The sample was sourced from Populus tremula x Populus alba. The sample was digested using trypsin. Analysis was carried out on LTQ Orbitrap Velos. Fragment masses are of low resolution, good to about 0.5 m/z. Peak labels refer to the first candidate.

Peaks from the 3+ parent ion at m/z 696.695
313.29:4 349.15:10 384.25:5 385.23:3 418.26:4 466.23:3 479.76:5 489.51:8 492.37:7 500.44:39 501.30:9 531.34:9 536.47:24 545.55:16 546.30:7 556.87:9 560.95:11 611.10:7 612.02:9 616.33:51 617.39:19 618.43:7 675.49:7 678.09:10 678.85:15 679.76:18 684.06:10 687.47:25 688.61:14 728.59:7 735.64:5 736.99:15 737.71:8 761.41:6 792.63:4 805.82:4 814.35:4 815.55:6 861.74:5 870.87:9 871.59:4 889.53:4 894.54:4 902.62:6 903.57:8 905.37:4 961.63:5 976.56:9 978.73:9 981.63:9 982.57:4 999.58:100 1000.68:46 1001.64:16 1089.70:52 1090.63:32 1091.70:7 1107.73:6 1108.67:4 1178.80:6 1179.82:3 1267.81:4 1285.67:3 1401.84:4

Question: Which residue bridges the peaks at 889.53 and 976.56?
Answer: Spacing 87.03 -> serine (S), residue mass 87.03.

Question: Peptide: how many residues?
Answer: Its length is 21 residues.

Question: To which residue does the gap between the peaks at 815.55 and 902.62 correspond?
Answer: The residue mass of serine (S) is 87.03, which matches the gap of 87.07.

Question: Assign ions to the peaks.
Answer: 349.15: y3 +SSR | 616.33: y6 +PGL | 687.47: y7 +A | 815.55: y8 +Q | 902.62: y9 +S | 999.58: y10 +P | 500.44: y10++ | 556.87: y11++ +L | 418.26: b4 | 761.41: b7 +QQS | 889.53: b9 +GA | 976.56: b10 +S | 1089.70: b11 +L | 545.55: b11++ | 1401.84: b14 +PSQ | 736.99: b15++ +A | 870.87: b18++ +PGL | 981.63: y10-H2O | 871.59: b9-H2O | 536.47: b11-H2O++ | 617.39: y6 iso1 | 688.61: y7 iso1 | 1000.68: y10 iso1 | 1090.63: b11 iso1

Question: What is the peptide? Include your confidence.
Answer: KSTTQQSGASLPSQAPGLSSR
Reliability: 99%

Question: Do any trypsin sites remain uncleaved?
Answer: Number missed: 1, directly after K1.

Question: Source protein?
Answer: Uncharacterized protein (D5086_015457, A0ACC4BRV9), residues 65 to 85.

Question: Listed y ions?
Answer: y3, y6, y7, y8, y9, y10 and y11.